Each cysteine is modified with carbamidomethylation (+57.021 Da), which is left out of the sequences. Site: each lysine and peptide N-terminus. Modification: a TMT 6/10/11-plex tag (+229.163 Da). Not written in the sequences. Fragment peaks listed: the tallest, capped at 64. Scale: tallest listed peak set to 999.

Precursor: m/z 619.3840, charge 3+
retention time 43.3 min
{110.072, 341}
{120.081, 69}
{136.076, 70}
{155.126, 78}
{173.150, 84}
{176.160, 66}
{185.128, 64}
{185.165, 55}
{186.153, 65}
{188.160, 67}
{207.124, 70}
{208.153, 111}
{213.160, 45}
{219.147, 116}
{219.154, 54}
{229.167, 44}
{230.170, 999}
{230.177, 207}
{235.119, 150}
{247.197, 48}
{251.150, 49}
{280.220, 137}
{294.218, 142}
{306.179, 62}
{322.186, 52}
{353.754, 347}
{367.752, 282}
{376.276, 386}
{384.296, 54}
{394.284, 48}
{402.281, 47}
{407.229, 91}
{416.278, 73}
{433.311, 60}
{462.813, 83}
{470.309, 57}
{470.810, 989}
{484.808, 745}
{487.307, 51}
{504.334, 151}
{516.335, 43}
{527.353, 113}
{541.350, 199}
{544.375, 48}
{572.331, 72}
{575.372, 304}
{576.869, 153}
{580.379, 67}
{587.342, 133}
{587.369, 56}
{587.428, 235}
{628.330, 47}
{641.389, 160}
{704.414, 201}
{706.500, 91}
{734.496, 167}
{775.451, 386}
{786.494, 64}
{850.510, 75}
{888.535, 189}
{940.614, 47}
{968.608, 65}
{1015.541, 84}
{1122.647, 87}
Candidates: {"KFPHLAEAQK": 0.99}
Modified residues: only the fixed ones | Theoretical neutral mass: 1855.1288 Da | Mass error: +0.7 ppm | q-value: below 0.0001 | From protein: Large ribosomal subunit protein uL29m (MRPL47, Q9HD33) | Species: Homo sapiens | Observed mass: 1855.130 Da
Peaks accounted for:
{110.072, 341} <imm(H)>
{120.081, 69} <imm(F)>
{136.076, 70} <n/a>
{155.126, 78} <n/a>
{173.150, 84} <n/a>
{176.160, 66} <n/a>
{185.128, 64} <internal LA>
{185.165, 55} <n/a>
{186.153, 65} <n/a>
{188.160, 67} <n/a>
{207.124, 70} <internal PH-CO>
{208.153, 111} <n/a>
{213.160, 45} <n/a>
{219.147, 116} <n/a>
{219.154, 54} <n/a>
{229.167, 44} <n/a>
{230.170, 999} <whole tag>
{230.177, 207} <n/a>
{235.119, 150} <internal PH>
{247.197, 48} <n/a>
{251.150, 49} <internal HL>
{280.220, 137} <n/a>
{294.218, 142} <b1++>
{306.179, 62} <n/a>
{322.186, 52} <internal HLA>
{353.754, 347} <n/a>
{367.752, 282} <b2++>
{376.276, 386} <y1>
{384.296, 54} <n/a>
{394.284, 48} <n/a>
{402.281, 47} <n/a>
{407.229, 91} <n/a>
{416.278, 73} <b3++>
{433.311, 60} <n/a>
{462.813, 83} <n/a>
{470.309, 57} <n/a>
{470.810, 989} <n/a>
{484.808, 745} <b4++>
{487.307, 51} <y2-NH3>
{504.334, 151} <y2>
{516.335, 43} <n/a>
{527.353, 113} <n/a>
{541.350, 199} <b5++>
{544.375, 48} <n/a>
{572.331, 72} <n/a>
{575.372, 304} <y3>
{576.869, 153} <b6++>
{580.379, 67} <n/a>
{587.342, 133} <n/a>
{587.369, 56} <n/a>
{587.428, 235} <b1>
{628.330, 47} <n/a>
{641.389, 160} <b7++>
{704.414, 201} <y4>
{706.500, 91} <a2>
{734.496, 167} <b2>
{775.451, 386} <y5>
{786.494, 64} <n/a>
{850.510, 75} <n/a>
{888.535, 189} <y6>
{940.614, 47} <a4>
{968.608, 65} <b4>
{1015.541, 84} <n/a>
{1122.647, 87} <y8>

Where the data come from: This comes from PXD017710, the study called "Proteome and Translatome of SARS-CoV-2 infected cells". The biological source of the sample is Homo sapiens. Conditions of this sample: run type: fraction series; material: cells; fraction: 7. The digesting enzyme was trypsin. Tandem mass spectra were obtained on Q Exactive HF by means of HCD fragmentation.